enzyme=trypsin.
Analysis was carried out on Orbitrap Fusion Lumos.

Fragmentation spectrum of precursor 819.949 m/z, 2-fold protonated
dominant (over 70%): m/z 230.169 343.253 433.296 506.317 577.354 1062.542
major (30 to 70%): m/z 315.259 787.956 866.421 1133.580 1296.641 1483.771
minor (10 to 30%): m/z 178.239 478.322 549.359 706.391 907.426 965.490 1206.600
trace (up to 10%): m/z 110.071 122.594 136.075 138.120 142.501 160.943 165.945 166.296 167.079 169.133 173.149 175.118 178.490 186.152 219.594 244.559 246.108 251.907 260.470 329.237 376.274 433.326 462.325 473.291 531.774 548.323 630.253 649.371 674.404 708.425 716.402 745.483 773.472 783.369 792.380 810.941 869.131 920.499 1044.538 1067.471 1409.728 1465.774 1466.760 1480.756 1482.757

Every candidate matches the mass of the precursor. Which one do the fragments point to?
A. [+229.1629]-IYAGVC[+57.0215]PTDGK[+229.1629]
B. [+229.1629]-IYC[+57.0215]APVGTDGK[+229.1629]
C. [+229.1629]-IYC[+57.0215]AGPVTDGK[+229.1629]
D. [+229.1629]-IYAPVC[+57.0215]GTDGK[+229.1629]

The answer is [+229.1629]-IYAPVC[+57.0215]GTDGK[+229.1629], option D. Number of matched b and y ions: 12 for A, 10 for B, 9 for C and 17 for D.

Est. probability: 99%
Peak annotations: 136.075 immonium Y, 230.169 whole tag, 315.259 a1, 343.253 b1, 376.274 y1, 433.296 y2, 478.322 a2, 506.317 b2, 531.774 y8^2+, 548.323 y3, 549.359 a3, 577.354 b3, 630.253 PVC[+57.0215]GTD internal, 649.371 y4, 674.404 b4, 706.391 y5, 745.483 a5, 773.472 b5, 810.941 prec-H2O^2+, 866.421 y6, 965.490 y7, 1044.538 y8-H2O, 1062.542 y8, 1133.580 y9, 1206.600 b9, 1296.641 y10